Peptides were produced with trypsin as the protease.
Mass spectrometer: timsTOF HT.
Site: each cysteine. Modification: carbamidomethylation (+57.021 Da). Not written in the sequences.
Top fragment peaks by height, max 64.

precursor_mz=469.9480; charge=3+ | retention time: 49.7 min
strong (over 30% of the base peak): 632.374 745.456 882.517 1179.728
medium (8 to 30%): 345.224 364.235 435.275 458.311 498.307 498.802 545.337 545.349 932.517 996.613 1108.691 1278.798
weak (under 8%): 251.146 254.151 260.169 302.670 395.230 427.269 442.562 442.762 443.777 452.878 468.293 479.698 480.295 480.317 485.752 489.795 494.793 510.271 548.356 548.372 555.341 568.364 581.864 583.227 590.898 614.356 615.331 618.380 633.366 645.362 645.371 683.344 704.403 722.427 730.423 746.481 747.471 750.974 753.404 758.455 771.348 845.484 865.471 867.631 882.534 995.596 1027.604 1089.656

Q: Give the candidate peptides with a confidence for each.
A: {"EVALIHLSSLIGR": 0.99}

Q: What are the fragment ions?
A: 345.224 = y3, 458.311 = y4, 545.337 = y5, 632.374 = y6, 745.456 = y7, 882.517 = y8, 995.596 = y9, 498.307 = y9 2+, 1108.691 = y10, 1179.728 = y11, 1278.798 = y12, 614.356 = y6-H2O, 489.795 = y9-NH3 2+, 395.230 = b4-H2O, 645.371 = b6-H2O, 758.455 = b7-H2O, 845.484 = b8-H2O, 932.517 = b9-H2O, 364.235 = internal-LIH, 435.275 = internal-ALIH